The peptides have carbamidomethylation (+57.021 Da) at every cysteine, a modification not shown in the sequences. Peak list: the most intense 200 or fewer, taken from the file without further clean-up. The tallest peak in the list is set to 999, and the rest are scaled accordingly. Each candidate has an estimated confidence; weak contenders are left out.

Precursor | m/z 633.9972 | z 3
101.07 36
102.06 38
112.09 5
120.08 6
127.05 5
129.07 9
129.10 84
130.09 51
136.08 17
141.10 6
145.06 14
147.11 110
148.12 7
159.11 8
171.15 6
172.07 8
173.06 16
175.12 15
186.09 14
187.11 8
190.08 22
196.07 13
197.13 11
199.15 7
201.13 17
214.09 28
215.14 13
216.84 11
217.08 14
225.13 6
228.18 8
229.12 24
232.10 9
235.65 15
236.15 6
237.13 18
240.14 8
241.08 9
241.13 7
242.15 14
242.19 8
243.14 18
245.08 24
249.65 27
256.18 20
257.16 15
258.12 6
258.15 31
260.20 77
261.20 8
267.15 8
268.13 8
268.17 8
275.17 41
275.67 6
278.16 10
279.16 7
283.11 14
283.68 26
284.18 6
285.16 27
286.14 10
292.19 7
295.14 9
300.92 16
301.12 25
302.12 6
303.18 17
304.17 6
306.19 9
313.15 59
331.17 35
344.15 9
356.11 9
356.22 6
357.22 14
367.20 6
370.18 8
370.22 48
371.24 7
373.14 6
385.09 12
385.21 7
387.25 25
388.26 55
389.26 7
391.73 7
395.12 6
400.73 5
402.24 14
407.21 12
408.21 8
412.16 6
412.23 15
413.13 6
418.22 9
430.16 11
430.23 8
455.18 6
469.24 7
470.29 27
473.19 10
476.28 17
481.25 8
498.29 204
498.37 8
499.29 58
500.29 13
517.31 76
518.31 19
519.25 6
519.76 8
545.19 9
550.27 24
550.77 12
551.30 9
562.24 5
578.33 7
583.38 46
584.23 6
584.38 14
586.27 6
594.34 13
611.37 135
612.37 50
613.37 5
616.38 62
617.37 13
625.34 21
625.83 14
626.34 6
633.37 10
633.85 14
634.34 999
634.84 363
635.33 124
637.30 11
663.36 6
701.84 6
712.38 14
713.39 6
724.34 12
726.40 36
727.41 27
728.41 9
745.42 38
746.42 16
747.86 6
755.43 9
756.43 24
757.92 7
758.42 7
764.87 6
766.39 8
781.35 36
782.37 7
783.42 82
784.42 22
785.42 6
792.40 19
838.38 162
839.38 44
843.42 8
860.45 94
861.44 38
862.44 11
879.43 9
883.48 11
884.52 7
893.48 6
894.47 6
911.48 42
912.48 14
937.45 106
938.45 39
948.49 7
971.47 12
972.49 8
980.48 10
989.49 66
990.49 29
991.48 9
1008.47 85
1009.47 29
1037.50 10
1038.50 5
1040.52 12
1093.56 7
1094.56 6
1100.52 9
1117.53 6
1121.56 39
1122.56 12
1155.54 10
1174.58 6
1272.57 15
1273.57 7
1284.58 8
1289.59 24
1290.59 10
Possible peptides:
1) RVNQLN[+0.9840]GQEDEVELQK, 99%
PTMs: deamidation on N6
Molecular formula: C78H130N24O31
Error: +19.1 ppm
Bond coverage: 14 of 15
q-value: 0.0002
Neutral mass: 1898.970 Da
Order not shown by the fragments: R1-V2
Peak annotations: {"101.07": "imm(Q)", "102.06": "imm(E)", "112.09": "imm(R-NH3)", "120.08": "b2-NH3++", "129.10": "y1-H2O", "130.09": "y1-NH3", "145.06": "int N[+0.9840]G-CO", "147.11": "y1", "148.12": "y1 M+1", "173.06": "int N[+0.9840]G", "186.09": "int GQ", "201.13": "int LN[+0.9840]-CO", "215.14": "int EL-CO", "217.08": "int ED-CO", "225.13": "int EL-H2O", "228.18": "a2", "229.12": "int LN[+0.9840]", "241.13": "b4-NH3++", "242.15": "int QL", "243.14": "int EL", "245.08": "int ED", "249.65": "b4++", "256.18": "b2", "257.16": "y2-H2O", "258.15": "y2-NH3", "275.17": "y2", "286.14": "int LN[+0.9840]G", "301.12": "int N[+0.9840]GQ", "302.12": "int N[+0.9840]GQ M+1", "306.19": "b5++", "344.15": "int DEV", "370.22": "b3", "371.24": "y3-NH3", "373.14": "int QED", "388.26": "y3", "430.16": "int N[+0.9840]GQE", "470.29": "a4", "473.19": "int EDEV", "481.25": "b4-NH3", "498.29": "b4", "499.29": "b4 M+1", "500.29": "b4 M+2", "517.31": "y4", "518.31": "y4 M+1", "550.27": "y9-H2O++", "550.77": "y9-H2O++ M+1", "583.38": "a5", "584.38": "a5 M+1", "594.34": "b5-NH3", "611.37": "b5", "612.37": "b5 M+1", "613.37": "b5 M+2", "616.38": "y5", "701.84": "y12++", "726.40": "b6", "727.41": "b6 M+1", "728.41": "b6 M+2", "745.42": "y6", "746.42": "y6 M+1", "747.86": "b13-H2O++", "755.43": "a7", "766.39": "b7-NH3", "783.42": "b7", "784.42": "b7 M+1", "785.42": "b7 M+2", "843.42": "y7-NH3", "860.45": "y7", "861.44": "y7 M+1", "862.44": "y7 M+2", "893.48": "b8-H2O", "911.48": "b8", "912.48": "b8 M+1", "989.49": "y8", "990.49": "y8 M+1", "1040.52": "b9", "1100.52": "y9-NH3", "1155.54": "b10", "1174.58": "y10", "1272.57": "y11-NH3", "1273.57": "y11-NH3 M+1", "1289.59": "y11", "1290.59": "y11 M+1"}

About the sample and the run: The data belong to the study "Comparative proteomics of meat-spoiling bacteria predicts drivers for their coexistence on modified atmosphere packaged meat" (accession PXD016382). Sample conditions: material: bacterial cells; medium: meat simulation medium; time: exponential growth phase. Enzyme used for proteolysis: trypsin. Tandem mass spectra were obtained on Q Exactive HF-X by means of HCD fragmentation.